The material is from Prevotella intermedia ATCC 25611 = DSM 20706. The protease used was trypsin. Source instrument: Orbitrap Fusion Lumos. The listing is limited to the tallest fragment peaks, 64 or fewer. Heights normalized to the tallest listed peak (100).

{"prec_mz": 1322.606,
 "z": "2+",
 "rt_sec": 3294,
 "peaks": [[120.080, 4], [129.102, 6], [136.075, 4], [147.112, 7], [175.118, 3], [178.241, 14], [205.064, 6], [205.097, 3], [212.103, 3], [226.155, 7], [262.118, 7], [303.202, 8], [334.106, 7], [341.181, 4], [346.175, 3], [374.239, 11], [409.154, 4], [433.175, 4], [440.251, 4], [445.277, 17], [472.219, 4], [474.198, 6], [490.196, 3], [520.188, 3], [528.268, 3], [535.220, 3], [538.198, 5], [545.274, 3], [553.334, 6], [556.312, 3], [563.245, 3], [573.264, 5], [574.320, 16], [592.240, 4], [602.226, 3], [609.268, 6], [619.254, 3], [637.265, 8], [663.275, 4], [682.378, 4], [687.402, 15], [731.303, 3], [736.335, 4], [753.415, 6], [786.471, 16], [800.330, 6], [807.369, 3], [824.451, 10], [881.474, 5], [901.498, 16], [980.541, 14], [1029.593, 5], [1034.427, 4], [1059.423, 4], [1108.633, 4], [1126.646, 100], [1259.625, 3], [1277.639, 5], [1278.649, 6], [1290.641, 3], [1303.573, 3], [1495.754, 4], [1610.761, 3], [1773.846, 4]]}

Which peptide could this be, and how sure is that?
GFGM[+15.9949]EVYAYDAFC[+47.9847]PKDVIEAAGVK
Estimated confidence: 0.90

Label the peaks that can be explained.
120.080 [Imm-F]; 129.102 [y1-H2O]; 136.075 [Imm-Y]; 147.112 [y1]; 205.064 [internal GM[+15.9949]]; 205.097 [b2]; 226.155 [internal PK]; 262.118 [b3]; 303.202 [y3]; 334.106 [internal GM[+15.9949]E]; 341.181 [internal PKD]; 374.239 [y4]; 409.154 [b4]; 433.175 [internal GM[+15.9949]EV]; 440.251 [internal PKDV]; 445.277 [y5]; 474.198 [b5-CH4SO]; 520.188 [b5-H2O]; 538.198 [b5]; 553.334 [internal PKDVI]; 556.312 [y6-H2O]; 573.264 [b6-CH4SO]; 574.320 [y6]; 609.268 [a6]; 619.254 [b6-H2O]; 637.265 [b6]; 682.378 [internal PKDVIE]; 687.402 [y7]; 786.471 [y8]; 800.330 [b7]; 807.369 [b8-CH4SO]; 901.498 [y9]; 1029.593 [y10]; 1034.427 [b9]; 1108.633 [y11-H2O]; 1126.646 [y11]; 1259.625 [y12-H2O]; 1277.639 [y12]; 1278.649 [y12 isotope]; 1495.754 [y14]; 1610.761 [y15]; 1773.846 [y16]

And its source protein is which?
3-phosphoglycerate dehydrogenase (CLI71_10720, A0A0H5BLP7), residues 153 to 176; it is shared, with other genes numbering 1.

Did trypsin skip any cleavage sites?
Missed sites: 1, after K15.

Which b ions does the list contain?
b2, b3, b4, b5, b6, b7 and b9.